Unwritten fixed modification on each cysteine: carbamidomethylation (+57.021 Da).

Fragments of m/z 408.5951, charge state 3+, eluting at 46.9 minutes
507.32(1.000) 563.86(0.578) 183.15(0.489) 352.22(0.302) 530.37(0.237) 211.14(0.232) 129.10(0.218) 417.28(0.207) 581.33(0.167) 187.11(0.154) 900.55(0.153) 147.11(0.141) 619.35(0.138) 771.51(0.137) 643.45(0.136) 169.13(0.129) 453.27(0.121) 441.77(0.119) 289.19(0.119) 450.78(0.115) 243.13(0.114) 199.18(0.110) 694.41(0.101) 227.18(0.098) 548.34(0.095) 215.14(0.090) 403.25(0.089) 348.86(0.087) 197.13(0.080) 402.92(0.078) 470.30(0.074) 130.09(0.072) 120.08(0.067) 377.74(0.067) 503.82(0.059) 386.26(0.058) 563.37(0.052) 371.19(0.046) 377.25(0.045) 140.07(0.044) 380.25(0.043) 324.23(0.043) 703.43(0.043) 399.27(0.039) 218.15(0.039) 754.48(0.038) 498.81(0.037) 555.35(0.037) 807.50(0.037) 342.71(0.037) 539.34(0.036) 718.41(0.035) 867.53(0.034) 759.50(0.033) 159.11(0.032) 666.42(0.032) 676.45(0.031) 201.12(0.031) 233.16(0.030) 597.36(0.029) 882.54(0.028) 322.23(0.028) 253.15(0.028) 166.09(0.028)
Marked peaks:
mz,ion
129.10,y1-H2O
130.09,y1-NH3
147.11,y1
183.15,a2
199.18,LL-CO internal
201.12,y2-NH3
211.14,b2
215.14,LE-CO internal
218.15,y2
227.18,LL internal
243.13,LE internal
289.19,y3
322.23,y6++
324.23,b3
371.19,LEQ internal
377.74,y7-NH3++
386.26,y7++
399.27,y4-H2O
402.92,p-NH3+++
403.25,p-NH3+++ isotope
417.28,y4
441.77,y8-H2O++
450.78,y8++
453.27,b4
498.81,y9-NH3++
503.82,b9++
507.32,y9++
530.37,y5
539.34,b10++
555.35,y10-NH3++
563.86,y10++
581.33,b5
643.45,y6
666.42,a6
694.41,b6
754.48,y7-NH3
771.51,y7
807.50,b7
882.54,y8-H2O
900.55,y8
Possible identities: {"PLLEQLLKAAK": "99%"}
Formula: C57H102N14O15
Error: -1.2 ppm
Bonds covered: 10 of 10
Order not shown by the fragments: none

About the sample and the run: Experimental condition: run type: standard. Fragmented by HCD. The peptides are synthetic standards.